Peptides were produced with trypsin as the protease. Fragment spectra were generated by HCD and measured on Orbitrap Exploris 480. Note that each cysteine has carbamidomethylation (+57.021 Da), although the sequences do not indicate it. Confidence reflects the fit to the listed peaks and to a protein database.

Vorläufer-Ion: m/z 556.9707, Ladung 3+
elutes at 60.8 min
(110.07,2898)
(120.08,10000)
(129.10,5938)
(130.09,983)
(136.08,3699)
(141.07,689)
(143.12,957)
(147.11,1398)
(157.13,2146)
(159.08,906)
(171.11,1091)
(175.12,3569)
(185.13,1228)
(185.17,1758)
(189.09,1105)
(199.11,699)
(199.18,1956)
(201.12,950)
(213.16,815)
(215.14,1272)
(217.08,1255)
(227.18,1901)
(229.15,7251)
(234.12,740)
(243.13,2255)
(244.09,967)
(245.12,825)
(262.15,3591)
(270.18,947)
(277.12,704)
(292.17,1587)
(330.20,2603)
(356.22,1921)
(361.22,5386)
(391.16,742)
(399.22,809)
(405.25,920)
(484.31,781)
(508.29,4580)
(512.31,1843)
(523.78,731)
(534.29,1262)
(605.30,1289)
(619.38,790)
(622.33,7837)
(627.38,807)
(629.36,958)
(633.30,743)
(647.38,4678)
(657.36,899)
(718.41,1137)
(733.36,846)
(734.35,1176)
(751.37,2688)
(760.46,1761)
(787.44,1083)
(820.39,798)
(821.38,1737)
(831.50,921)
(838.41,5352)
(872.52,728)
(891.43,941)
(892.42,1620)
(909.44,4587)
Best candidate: YKIELIASENFVSR
Assignment confidence: 0.98
Could also be: none in contention
Matched intensity: 71% | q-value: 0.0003
Peaks accounted for: {"120.08": "Imm-F", "136.08": "Imm-Y", "141.07": "internal-AS-18", "157.13": "internal-IA-28", "159.08": "internal-AS", "175.12": "y1", "185.13": "internal-IA", "189.09": "internal-SE-28", "199.18": "internal-LI-28", "215.14": "internal-IE-28", "217.08": "internal-SE", "227.18": "internal-LI", "243.13": "internal-IE", "244.09": "internal-EN", "245.12": "y2-17", "262.15": "y2", "292.17": "b2", "356.22": "internal-IEL", "361.22": "y3", "391.16": "internal-ENF", "405.25": "b3", "484.31": "internal-KIEL", "508.29": "y4", "534.29": "b4", "605.30": "y5-17", "619.38": "a5", "622.33": "y5", "629.36": "b5-18", "647.38": "b5", "733.36": "y6-18", "734.35": "y6-17", "751.37": "y6", "760.46": "b6", "820.39": "y7-18", "821.38": "y7-17", "831.50": "b7", "838.41": "y7", "891.43": "y8-18", "892.42": "y8-17", "909.44": "y8"}